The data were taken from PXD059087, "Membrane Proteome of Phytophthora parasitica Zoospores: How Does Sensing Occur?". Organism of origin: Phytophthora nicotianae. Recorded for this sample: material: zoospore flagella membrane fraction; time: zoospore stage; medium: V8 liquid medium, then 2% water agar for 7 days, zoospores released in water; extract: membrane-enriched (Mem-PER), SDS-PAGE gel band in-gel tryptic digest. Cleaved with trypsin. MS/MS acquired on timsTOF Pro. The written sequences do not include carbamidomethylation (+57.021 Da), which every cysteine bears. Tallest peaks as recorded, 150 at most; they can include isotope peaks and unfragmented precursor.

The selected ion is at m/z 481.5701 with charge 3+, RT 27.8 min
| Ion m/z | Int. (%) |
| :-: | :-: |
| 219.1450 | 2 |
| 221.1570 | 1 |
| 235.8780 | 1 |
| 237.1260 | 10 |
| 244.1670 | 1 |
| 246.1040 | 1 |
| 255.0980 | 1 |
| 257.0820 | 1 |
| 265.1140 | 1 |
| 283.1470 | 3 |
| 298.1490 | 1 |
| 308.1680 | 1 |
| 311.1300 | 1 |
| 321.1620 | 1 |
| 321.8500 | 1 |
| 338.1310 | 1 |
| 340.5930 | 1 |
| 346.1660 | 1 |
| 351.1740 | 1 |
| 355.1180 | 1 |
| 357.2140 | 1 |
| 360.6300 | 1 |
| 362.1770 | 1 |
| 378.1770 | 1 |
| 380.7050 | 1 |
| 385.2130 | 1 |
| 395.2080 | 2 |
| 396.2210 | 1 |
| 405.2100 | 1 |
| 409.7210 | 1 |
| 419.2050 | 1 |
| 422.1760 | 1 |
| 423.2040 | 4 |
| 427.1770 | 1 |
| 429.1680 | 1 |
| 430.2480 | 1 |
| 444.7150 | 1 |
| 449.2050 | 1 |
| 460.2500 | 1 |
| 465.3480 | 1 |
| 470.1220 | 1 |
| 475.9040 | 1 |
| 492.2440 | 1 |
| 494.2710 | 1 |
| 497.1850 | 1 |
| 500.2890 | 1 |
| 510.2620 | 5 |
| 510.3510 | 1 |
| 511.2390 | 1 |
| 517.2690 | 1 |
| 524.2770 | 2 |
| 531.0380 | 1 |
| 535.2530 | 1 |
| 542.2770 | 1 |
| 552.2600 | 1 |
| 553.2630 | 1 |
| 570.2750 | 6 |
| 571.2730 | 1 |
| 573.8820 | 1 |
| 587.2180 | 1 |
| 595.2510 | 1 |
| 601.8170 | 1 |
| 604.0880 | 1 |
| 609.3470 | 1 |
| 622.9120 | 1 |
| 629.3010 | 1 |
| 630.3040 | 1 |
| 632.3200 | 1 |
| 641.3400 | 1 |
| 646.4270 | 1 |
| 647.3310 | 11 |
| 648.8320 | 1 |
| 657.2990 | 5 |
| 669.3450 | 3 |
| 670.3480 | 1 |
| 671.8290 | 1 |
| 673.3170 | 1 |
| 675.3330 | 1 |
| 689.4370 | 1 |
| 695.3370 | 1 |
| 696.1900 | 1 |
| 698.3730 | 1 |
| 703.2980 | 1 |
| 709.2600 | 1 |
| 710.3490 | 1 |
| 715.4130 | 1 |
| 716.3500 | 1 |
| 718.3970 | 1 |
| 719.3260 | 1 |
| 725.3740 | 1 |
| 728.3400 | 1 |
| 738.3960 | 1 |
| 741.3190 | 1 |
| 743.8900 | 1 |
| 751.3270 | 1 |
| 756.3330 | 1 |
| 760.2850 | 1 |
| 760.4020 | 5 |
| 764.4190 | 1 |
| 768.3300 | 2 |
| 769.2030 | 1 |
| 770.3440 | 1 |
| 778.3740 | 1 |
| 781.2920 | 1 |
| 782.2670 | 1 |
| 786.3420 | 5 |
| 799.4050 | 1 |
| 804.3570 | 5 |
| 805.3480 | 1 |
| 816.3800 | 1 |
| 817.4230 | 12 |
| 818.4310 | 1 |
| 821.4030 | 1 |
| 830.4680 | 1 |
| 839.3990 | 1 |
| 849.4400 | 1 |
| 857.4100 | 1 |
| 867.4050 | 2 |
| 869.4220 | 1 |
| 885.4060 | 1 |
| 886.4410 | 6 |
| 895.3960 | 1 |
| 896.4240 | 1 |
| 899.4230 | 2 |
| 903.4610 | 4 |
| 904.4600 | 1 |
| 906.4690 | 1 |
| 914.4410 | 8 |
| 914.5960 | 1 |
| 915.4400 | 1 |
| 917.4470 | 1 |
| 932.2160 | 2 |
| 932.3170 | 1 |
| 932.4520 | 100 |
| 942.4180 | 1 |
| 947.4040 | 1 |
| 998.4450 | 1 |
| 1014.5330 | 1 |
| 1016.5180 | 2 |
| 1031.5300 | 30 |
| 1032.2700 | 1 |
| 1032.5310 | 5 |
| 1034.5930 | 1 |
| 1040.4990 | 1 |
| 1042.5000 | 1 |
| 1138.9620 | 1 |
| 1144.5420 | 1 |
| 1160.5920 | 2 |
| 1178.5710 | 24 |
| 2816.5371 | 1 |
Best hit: TYFVDGLHFSEK, 99%
Formula: C68H95N15O20
Monoisotopic mass: 1441.6878 Da
Precursor mass error: +0.5 ppm
Explained intensity: 59%
Cleavages seen: 6 of 11
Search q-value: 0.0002
Measured neutral mass: 1441.688 Da
Fragment annotation:
  237.1260 a(2)
  265.1140 b(2)
  346.1660 y(3)-NH3
  380.7050 y(6)^2
  385.2130 internal-VDGL
  475.9040 parent-NH3^3
  492.2440 y(4)-H2O
  510.2620 y(4)
  629.3010 y(5)-H2O
  630.3040 y(5)-H2O isotope
  760.4020 y(6)
  778.3740 b(7)-H2O
  799.4050 y(7)-H2O
  817.4230 y(7)
  818.4310 y(7) isotope
  914.4410 y(8)-H2O
  915.4400 y(8)-H2O isotope
  932.4520 y(8)
  1031.5300 y(9)
  1032.5310 y(9) isotope
  1160.5920 y(10)-H2O
  1178.5710 y(10)